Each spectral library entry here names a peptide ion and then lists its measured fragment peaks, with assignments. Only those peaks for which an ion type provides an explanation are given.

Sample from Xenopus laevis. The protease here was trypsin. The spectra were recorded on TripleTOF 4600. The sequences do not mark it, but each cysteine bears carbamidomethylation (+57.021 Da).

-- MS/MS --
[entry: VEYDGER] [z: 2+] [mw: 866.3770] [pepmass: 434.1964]
        m/z  norm. int.         Ion
-----------------------------------
    229.118          18          b2
    361.184          23          y3
    458.198           1      y4-H2O
    476.212          10          y4
    622.250           4      y5-NH3
    639.277         100          y5
    768.320          34          y6
Probability correct: 99%